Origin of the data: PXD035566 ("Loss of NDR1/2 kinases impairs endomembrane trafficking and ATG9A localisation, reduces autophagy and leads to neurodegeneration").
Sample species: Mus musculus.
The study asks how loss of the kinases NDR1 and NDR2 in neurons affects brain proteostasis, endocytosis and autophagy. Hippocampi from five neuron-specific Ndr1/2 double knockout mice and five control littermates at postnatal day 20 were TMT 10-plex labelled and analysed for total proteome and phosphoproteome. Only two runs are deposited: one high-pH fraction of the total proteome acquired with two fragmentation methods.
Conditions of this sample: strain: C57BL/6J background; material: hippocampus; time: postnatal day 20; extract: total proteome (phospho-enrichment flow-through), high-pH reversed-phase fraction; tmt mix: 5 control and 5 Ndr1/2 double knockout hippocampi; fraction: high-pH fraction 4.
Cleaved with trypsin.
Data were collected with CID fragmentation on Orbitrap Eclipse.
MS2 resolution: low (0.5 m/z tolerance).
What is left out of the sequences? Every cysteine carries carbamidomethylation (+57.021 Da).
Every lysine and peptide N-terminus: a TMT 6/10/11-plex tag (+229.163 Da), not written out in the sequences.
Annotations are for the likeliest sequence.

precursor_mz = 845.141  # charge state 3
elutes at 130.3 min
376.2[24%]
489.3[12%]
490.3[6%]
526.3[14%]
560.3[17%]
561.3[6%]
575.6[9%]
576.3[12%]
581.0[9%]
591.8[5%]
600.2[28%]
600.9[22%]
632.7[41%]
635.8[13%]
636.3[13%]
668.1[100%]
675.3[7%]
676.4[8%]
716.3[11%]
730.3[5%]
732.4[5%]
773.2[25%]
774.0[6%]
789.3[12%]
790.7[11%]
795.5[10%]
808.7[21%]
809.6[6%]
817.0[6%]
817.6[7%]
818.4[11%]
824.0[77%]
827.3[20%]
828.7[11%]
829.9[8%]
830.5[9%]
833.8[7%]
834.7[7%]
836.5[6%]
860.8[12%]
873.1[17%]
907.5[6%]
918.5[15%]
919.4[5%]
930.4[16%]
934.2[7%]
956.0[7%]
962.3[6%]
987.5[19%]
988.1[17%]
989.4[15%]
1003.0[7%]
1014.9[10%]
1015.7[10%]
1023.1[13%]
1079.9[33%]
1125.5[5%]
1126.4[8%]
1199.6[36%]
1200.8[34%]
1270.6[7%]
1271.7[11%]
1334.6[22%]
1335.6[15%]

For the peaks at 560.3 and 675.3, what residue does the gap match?
The separation is 115.0, consistent with aspartate (D) at residue mass 115.0.

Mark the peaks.
376.2: y1+ | 489.3: y2+ | 560.3: y3+ | 675.3: y4+ | 789.3: y5+ | 918.5: y6+ | 989.4: y7+ | 1199.6: y9+ | 600.2: y9++ | 1270.6: y10+ | 636.3: y10++ | 526.3: b6++ | 632.7: b8++ | 1334.6: b9+ | 668.1: b9++ | 716.3: b10++ | 773.2: b11++ | 808.7: b12++ | 873.1: b13++ | 930.4: b14++ | 987.5: b15++ | 1023.1: b16++ | 1079.9: b17++ | 561.3: y3+ isotope | 919.4: y6+ isotope | 1200.8: y9+ isotope | 1335.6: b9+ isotope

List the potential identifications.
REM[Oxidation]IFEVLAPLAENDAIK
Estimated confidence: 99%
Not ruled out: -